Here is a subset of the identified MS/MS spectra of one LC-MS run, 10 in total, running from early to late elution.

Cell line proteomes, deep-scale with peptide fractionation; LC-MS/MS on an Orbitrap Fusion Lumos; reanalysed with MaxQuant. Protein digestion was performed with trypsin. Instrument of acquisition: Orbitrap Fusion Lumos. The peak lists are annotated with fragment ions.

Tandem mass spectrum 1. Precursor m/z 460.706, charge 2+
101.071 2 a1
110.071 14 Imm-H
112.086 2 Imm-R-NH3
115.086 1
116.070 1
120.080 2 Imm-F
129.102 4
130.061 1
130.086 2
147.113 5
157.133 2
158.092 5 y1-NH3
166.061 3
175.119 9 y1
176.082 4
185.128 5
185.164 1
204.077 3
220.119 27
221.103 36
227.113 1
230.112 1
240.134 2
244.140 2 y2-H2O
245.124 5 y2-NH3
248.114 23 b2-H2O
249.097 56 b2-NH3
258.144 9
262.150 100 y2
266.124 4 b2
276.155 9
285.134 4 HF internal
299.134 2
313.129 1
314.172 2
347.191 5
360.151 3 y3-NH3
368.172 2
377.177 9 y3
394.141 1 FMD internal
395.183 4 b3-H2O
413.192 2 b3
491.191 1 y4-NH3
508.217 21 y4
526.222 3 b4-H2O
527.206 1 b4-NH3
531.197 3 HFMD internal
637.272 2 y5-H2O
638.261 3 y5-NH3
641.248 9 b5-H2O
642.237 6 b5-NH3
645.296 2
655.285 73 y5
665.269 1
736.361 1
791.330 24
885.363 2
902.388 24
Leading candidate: QHFMDSR
Reliability: 99%
Share of listed intensity explained: 66% | Observed mass: 919.397 Da

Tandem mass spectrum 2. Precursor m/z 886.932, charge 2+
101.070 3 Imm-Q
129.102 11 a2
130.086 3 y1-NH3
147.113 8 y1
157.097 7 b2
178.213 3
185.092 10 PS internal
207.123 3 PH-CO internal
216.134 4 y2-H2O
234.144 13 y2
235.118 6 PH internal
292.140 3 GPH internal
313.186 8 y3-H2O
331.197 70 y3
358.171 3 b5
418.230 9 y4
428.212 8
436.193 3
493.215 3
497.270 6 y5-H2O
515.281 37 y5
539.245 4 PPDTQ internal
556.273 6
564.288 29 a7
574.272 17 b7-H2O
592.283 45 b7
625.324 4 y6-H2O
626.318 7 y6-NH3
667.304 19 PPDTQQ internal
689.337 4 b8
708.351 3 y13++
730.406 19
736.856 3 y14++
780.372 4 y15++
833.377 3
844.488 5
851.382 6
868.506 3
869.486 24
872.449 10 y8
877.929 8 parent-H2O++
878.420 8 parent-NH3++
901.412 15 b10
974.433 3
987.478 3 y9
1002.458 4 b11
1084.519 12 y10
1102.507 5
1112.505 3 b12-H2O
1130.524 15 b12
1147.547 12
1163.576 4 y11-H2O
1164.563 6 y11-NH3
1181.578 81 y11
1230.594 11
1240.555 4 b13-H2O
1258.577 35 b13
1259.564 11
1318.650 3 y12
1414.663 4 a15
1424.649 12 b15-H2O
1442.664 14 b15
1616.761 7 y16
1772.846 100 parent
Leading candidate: GVGSGPHPPDTQQPSPSK
Reliability: 99%
Share of listed intensity explained: 85% | Observed mass: 1771.849 Da

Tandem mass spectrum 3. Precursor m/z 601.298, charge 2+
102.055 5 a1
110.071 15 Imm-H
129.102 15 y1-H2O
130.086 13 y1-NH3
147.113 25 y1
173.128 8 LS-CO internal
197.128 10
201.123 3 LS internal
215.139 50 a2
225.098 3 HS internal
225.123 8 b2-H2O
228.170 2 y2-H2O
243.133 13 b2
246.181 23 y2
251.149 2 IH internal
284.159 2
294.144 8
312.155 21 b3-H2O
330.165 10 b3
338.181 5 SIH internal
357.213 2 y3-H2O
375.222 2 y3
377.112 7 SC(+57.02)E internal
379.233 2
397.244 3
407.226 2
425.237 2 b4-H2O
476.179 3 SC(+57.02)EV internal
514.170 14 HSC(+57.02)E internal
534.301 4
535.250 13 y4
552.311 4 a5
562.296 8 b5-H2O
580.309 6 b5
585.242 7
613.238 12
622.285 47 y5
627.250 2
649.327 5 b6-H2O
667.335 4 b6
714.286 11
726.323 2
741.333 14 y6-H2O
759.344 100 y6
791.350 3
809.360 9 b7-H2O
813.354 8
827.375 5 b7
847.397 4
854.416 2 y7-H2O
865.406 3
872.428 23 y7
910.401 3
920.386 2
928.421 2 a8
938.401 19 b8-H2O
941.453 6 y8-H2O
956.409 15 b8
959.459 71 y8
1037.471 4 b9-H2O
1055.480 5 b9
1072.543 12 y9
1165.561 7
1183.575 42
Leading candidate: ELSIHSC(+57.02)EVK
Reliability: 99%
Share of listed intensity explained: 82% | Observed mass: 1200.581 Da

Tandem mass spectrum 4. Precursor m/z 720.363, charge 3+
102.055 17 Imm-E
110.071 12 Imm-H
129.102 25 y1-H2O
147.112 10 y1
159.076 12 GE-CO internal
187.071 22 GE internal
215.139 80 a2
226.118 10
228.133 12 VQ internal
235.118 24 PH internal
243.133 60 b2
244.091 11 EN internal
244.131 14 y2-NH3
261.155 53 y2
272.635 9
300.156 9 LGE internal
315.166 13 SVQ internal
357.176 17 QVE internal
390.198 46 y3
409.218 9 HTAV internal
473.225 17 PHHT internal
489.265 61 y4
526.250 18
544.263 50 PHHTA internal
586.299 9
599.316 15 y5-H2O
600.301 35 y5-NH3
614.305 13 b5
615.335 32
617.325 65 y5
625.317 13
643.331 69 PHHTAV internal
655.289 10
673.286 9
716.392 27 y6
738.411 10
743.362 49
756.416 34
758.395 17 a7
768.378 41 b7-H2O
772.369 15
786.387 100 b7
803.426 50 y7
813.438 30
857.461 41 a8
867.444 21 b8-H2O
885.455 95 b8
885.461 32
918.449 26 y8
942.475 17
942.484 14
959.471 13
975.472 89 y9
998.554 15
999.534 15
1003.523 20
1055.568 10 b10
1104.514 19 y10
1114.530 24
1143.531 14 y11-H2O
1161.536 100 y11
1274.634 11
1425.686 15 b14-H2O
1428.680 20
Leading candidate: IEPHHTAVLGEGDSVQVENK
Reliability: 99%
Share of listed intensity explained: 77% | Observed mass: 2158.067 Da

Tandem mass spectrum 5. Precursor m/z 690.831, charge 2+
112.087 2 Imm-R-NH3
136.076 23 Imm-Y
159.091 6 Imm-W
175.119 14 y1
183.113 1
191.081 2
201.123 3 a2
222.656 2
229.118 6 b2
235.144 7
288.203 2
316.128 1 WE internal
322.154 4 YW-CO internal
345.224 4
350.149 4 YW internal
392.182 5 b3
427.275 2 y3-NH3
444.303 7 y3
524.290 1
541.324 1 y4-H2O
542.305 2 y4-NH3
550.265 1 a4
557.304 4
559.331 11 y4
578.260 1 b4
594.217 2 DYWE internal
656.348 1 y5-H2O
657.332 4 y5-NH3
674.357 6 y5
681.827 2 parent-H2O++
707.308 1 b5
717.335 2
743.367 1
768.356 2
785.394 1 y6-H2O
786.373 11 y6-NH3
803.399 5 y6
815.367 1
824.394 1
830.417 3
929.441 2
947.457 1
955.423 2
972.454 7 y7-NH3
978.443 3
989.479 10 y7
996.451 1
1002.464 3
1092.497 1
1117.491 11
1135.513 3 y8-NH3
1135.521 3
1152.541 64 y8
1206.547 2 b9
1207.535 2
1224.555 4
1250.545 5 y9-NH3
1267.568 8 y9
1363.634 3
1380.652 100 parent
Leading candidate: LDYWEDDLRR
Reliability: 99%
Share of listed intensity explained: 82% | Observed mass: 1379.647 Da

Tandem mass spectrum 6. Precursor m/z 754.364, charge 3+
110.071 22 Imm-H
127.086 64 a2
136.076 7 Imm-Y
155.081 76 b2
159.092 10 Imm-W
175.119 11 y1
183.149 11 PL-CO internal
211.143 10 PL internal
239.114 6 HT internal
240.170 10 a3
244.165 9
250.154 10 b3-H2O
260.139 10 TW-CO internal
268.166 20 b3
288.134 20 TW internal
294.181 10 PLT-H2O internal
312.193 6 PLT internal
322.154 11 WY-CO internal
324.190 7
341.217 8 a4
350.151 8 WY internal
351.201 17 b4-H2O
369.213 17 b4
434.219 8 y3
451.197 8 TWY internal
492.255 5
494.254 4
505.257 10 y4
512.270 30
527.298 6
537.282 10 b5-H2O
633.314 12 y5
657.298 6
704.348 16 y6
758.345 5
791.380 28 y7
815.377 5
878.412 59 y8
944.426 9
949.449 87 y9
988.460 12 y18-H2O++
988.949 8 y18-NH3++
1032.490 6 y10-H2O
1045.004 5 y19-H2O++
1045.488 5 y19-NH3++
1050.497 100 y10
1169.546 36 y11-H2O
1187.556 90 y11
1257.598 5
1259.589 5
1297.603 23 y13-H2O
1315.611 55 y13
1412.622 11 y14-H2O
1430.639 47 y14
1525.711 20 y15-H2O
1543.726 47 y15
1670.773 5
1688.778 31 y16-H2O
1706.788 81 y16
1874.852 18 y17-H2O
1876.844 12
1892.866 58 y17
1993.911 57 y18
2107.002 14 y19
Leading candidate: GPLTWYLDGAHTASSAQAC(+57.02)VR
Reliability: 99%
Share of listed intensity explained: 92% | Observed mass: 2260.070 Da

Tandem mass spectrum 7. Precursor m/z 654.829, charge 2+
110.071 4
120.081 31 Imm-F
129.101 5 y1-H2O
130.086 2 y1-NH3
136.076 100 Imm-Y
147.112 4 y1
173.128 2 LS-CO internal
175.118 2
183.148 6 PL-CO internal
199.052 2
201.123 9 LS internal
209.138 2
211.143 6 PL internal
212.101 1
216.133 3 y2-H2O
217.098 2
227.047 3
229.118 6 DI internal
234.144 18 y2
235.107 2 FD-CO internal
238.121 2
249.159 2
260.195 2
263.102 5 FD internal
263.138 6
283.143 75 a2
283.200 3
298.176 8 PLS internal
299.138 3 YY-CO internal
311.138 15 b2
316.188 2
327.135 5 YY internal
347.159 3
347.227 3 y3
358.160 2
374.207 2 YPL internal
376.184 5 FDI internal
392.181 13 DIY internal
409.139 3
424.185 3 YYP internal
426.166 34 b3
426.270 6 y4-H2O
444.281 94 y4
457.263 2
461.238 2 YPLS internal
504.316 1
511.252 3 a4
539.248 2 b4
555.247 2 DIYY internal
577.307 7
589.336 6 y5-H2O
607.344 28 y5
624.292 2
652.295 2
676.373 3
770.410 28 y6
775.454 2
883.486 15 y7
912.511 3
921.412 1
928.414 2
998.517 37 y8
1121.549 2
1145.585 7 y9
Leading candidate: YFDIYYPLSK
Reliability: 99%
Share of listed intensity explained: 90% | Observed mass: 1307.643 Da

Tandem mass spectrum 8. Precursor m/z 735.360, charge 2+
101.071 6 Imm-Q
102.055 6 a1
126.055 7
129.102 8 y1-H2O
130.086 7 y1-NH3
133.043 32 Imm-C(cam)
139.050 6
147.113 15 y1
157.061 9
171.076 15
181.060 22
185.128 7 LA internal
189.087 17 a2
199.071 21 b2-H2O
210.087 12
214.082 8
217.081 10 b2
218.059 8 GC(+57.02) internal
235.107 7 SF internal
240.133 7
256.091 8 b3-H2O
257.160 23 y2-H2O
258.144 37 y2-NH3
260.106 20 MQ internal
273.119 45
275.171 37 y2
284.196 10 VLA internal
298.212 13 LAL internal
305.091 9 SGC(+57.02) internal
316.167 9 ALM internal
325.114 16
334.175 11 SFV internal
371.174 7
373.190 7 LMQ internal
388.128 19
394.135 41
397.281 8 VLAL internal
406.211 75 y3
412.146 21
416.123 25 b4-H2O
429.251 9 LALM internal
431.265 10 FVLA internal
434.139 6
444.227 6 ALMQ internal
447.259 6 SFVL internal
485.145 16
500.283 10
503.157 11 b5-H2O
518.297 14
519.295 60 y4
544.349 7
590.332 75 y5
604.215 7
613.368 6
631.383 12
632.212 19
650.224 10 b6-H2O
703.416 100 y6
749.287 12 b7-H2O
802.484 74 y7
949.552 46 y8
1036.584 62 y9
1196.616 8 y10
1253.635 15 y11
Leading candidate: ESGC(+57.02)SFVLALMQK
Reliability: 99%
Share of listed intensity explained: 74% | Observed mass: 1468.705 Da

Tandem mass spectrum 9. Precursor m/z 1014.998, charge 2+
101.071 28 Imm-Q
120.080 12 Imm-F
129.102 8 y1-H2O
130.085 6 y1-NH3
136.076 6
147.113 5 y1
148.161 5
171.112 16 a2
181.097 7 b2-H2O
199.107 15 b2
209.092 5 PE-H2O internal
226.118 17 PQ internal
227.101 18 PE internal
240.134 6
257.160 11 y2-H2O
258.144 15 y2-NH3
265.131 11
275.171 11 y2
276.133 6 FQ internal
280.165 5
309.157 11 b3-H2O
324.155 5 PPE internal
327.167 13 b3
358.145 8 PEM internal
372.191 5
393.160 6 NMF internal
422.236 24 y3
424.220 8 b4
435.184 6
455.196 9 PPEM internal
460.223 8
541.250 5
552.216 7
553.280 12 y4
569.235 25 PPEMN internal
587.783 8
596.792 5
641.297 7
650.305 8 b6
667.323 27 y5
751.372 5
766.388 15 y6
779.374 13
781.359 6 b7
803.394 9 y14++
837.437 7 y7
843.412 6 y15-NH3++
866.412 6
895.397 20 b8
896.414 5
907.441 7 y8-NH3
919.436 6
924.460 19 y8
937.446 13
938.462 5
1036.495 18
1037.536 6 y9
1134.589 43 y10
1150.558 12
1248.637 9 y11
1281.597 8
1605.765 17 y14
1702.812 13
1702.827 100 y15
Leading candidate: TPQPPEMNPLSAVNMFQK
Reliability: 99%
Share of listed intensity explained: 76% | Observed mass: 2027.981 Da

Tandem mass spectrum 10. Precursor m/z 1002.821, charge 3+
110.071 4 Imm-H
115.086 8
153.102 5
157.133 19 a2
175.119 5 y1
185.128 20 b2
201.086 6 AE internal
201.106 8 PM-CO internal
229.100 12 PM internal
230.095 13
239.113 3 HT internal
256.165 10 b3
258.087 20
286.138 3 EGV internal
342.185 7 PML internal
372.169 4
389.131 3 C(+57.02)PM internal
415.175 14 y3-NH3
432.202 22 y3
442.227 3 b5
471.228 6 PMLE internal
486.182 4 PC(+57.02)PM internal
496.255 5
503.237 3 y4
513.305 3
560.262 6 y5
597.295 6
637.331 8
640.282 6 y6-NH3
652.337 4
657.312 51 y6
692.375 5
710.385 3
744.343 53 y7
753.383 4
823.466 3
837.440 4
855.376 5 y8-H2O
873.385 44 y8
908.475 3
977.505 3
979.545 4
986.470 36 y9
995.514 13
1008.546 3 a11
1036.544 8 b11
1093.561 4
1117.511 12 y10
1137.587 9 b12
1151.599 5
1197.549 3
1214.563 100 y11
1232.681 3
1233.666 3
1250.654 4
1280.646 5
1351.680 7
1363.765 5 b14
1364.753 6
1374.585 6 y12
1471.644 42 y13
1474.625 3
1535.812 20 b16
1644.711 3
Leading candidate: ALAEGVSASLHTLLGDPC(+57.02)PMLESPGAPC(+57.02)R
Reliability: 99%
Share of listed intensity explained: 78% | Observed mass: 3005.441 Da